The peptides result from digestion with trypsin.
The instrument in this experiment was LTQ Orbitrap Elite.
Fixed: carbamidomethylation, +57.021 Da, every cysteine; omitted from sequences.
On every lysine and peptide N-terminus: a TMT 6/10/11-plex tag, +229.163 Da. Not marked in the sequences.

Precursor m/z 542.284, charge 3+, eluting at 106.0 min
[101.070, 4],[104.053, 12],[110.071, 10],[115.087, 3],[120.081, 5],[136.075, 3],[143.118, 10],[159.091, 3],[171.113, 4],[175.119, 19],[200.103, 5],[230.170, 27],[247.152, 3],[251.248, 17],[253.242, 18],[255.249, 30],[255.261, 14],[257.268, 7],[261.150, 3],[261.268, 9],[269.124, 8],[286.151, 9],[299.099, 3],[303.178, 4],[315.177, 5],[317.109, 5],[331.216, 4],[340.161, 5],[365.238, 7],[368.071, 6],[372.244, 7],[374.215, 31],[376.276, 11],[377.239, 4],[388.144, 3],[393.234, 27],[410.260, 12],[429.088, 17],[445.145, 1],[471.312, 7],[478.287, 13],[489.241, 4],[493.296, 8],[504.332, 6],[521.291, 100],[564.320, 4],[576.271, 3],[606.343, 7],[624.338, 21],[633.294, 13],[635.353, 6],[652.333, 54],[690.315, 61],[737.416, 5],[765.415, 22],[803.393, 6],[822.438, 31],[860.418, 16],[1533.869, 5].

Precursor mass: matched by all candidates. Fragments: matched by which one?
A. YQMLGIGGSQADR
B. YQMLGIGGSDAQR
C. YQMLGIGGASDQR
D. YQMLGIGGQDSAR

Answer: B
Matched b and y fragment ions: 12 for A, 14 for B, 12 for C and 11 for D.

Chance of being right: 99%
Ion assignments: 101.070 (Imm-Q) | 104.053 (Imm-M) | 136.075 (Imm-Y) | 143.118 (internal-LG-CO) | 171.113 (internal-LG) | 175.119 (y1) | 200.103 (internal-AQ) | 230.170 (intact tag) | 286.151 (y2-NH3) | 303.178 (y2) | 317.109 (internal-GGSD) | 365.238 (a1) | 374.215 (y3) | 393.234 (b1) | 489.241 (y4) | 493.296 (a2) | 521.291 (b2) | 576.271 (y5) | 624.338 (a3) | 633.294 (y6) | 652.333 (b3) | 690.315 (y7) | 737.416 (a4) | 765.415 (b4) | 803.393 (y8) | 822.438 (b5) | 860.418 (y9)